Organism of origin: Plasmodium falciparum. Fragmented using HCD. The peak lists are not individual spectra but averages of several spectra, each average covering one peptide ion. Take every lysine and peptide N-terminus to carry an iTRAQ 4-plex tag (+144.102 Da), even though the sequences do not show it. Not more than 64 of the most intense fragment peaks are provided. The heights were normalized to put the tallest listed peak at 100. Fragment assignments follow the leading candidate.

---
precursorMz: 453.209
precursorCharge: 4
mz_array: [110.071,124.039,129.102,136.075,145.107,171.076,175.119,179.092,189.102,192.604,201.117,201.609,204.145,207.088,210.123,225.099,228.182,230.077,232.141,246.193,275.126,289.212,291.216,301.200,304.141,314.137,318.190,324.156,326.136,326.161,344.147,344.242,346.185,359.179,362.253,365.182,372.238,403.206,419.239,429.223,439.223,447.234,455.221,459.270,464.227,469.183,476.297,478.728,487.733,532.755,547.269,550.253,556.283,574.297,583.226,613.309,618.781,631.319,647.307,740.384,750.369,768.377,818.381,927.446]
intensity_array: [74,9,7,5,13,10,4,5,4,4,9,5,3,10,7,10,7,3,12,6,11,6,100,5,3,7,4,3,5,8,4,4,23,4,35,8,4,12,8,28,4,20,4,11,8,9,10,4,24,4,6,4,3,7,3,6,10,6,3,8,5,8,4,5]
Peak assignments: 291.216 (y1), 110.071 (imm. H), 362.253 (y2), 429.223 (b3-H2O), 487.733 (b8-H3PO4++), 346.185 (b2), 447.234 (b3), 145.107 (tag ion), 232.141 (b1), 275.126 (HH internal), 459.270 (y3-NH3), 207.088 (SH-H2O internal), 225.099 (SH internal), 476.297 (y3), 618.781 (b10-H3PO4++), 419.239 (a3), 740.384 (a6), 768.377 (b6), 574.297 (y4-NH3), 631.319 (b5), 613.309 (b5-H2O), 750.369 (b6-H2O), 344.242 (y2-H2O), 318.190 (a2), 204.145 (a1), 230.077 (DN internal)
Peptide: SNTPSHHS[Phospho]FDNAK
How sure: very likely
Lower-ranked matches: SNTPS[Phospho]HHSFDNAK, long shot
Positional isomers that this scan does not fully resolve.
Theoretical neutral mass: 1808.8087 Da